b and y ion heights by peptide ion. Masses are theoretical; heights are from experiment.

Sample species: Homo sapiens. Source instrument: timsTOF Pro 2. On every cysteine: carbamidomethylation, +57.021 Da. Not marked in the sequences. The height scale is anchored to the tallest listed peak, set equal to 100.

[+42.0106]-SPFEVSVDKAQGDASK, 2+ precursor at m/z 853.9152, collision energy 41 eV
305.182 (int. 48) <y3>
374.171 (int. 33) <b3>
477.230 (int. 48) <y5>
676.326 (int. 52) <y7>
804.421 (int. 64) <y8>
1018.516 (int. 67) <y10>
1102.542 (int. 13) <b10>
1105.548 (int. 55) <y11>
1204.617 (int. 12) <y12>
1287.622 (int. 10) <b12>
1333.659 (int. 100) <y13>

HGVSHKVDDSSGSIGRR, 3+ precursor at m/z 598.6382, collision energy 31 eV
294.156 (int. 65) <b3>
410.225 (int. 61) <y8++>
430.722 (int. 10) <b8++>
467.739 (int. 100) <y9++>
531.752 (int. 54) <b10++>
574.786 (int. 27) <y11++>
638.834 (int. 10) <y12++>
645.379 (int. 48) <y6>
750.879 (int. 52) <y14++>
800.414 (int. 35) <y15++>
819.443 (int. 10) <y8>
828.924 (int. 39) <y16++>
860.437 (int. 50) <b8>
934.470 (int. 10) <y9>
975.464 (int. 34) <b9>
1049.497 (int. 21) <y10>

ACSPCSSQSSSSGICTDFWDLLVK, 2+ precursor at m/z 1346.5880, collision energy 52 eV
472.349 (int. 26) <y4>
587.376 (int. 100) <y5>
878.313 (int. 46) <b8>
1296.629 (int. 35) <y10>
1396.547 (int. 50) <b14>

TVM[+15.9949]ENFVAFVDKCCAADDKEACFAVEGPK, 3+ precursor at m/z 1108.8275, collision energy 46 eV
430.230 (int. 11) <y4>
600.335 (int. 12) <y6>
618.308 (int. 27) <y11++>
675.822 (int. 49) <y12++>
738.313 (int. 21) <b6>
1109.484 (int. 100) <b19++>
1154.555 (int. 10) <b10>
1209.032 (int. 10) <y21++>
1244.551 (int. 20) <y22++>
1294.085 (int. 59) <y23++>
1350.636 (int. 20) <y12>
1424.641 (int. 9) <y25++>

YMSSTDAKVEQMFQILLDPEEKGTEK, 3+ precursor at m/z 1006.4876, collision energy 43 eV
382.143 (int. 44) <b3>
459.232 (int. 100) <y8++>
562.320 (int. 29) <y5>
620.779 (int. 50) <b11++>
685.250 (int. 12) <b6>
686.372 (int. 51) <y12++>
759.834 (int. 61) <b13++>
823.863 (int. 98) <b14++>
880.405 (int. 81) <b15++>
917.457 (int. 44) <y8>
936.947 (int. 33) <b16++>
953.485 (int. 38) <y16++>
983.450 (int. 32) <b9>
993.489 (int. 31) <b17++>
1018.006 (int. 67) <y17++>
1032.484 (int. 39) <y9>
1051.003 (int. 38) <b18++>
1131.588 (int. 13) <y19++>
1224.620 (int. 54) <y21++>
1240.551 (int. 24) <b11>
1258.652 (int. 30) <y11>
1499.795 (int. 12) <y13>

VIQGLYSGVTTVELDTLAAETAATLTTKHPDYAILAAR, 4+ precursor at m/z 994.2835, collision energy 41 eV
341.218 (int. 100) <b3>
398.240 (int. 32) <b4>
511.324 (int. 18) <b5>
674.387 (int. 38) <b6>
761.419 (int. 13) <b7>
777.462 (int. 34) <y7>
871.483 (int. 38) <y16++>
1022.047 (int. 32) <y19++>
1057.566 (int. 17) <y20++>
1093.084 (int. 45) <y21++>
1200.150 (int. 26) <y23++>
1218.673 (int. 42) <b12>
1257.664 (int. 46) <y24++>
1314.206 (int. 53) <y25++>
1347.715 (int. 28) <b13>
1378.727 (int. 47) <y26++>
1428.261 (int. 29) <y27++>

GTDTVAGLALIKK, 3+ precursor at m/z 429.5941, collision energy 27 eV
275.208 (int. 58) <y2>
375.151 (int. 77) <b4>
501.376 (int. 100) <y4>
572.413 (int. 18) <y5>
602.278 (int. 21) <b7>
615.377 (int. 14) <y12++>
742.519 (int. 64) <y7>

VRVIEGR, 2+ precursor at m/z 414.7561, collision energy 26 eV
232.140 (int. 25) <y2>
355.245 (int. 43) <b3>
361.183 (int. 23) <y3>
468.329 (int. 43) <b4>
474.267 (int. 46) <y4>
573.336 (int. 100) <y5>
597.372 (int. 82) <b5>
654.393 (int. 4) <b6>

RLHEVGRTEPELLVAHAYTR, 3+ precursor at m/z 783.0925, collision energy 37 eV
407.251 (int. 31) <b3>
424.746 (int. 60) <b7++>
465.761 (int. 71) <y8++>
510.267 (int. 54) <y4>
522.303 (int. 86) <y9++>
536.294 (int. 23) <b4>
539.791 (int. 100) <b9++>
647.326 (int. 21) <y5>
652.839 (int. 9) <b11++>
692.384 (int. 27) <b6>
718.363 (int. 32) <y6>
850.976 (int. 9) <b15++>
1043.600 (int. 9) <y9>
1087.079 (int. 45) <b19++>
1269.695 (int. 23) <y11>